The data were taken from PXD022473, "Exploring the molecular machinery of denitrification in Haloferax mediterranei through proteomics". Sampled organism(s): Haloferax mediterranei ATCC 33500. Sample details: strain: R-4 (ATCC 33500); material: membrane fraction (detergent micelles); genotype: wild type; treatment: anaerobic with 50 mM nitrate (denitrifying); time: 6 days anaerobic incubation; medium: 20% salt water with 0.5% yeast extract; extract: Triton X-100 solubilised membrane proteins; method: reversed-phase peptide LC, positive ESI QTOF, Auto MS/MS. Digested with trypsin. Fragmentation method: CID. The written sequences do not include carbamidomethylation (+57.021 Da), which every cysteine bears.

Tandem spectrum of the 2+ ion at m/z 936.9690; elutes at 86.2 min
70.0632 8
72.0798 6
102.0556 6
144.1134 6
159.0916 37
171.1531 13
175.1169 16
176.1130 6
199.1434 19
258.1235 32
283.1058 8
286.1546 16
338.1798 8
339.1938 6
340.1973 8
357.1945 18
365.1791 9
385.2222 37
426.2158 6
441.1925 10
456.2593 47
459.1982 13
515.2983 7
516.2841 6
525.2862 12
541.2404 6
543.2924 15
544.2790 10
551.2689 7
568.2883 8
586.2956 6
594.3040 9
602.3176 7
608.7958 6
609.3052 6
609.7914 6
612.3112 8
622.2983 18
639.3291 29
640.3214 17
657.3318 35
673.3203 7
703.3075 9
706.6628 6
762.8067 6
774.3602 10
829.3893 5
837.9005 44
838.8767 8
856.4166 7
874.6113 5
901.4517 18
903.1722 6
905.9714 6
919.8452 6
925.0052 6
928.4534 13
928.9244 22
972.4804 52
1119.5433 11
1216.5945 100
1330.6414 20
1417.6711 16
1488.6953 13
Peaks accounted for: imm. P = 70.0632, imm. V = 72.0798, imm. W = 159.0916, y1+ = 175.1169, b2+ = 199.1434, internal WA = 258.1235, internal VW = 286.1546, y2+ = 338.1798, b3+ = 385.2222, b4+ = 456.2593, internal WASN = 459.1982, a5+ = 515.2983, b5-H2O+ = 525.2862, b5+ = 543.2924, y9-H2O++ = 551.2689, y4-H2O+ = 568.2883, y4+ = 586.2956, y10++ = 608.7958, b6-H2O+ = 639.3291, b6+ = 657.3318, y5+ = 673.3203, y14-NH3++ = 829.3893, y14++ = 837.9005, b8+ = 901.4517, p-NH3++ = 928.4534, y8+ = 972.4804, y9+ = 1119.5433, y10+ = 1216.5945, y11+ = 1330.6414, y12+ = 1417.6711, y13+ = 1488.6953
Peptide: VVWASNPFPTTSFTYR
Conf.: 0.99
Modifications: none | Elemental formula: C89H125N21O24 | Cleavages seen: 11 of 15 | Measured neutral mass: 1871.923 Da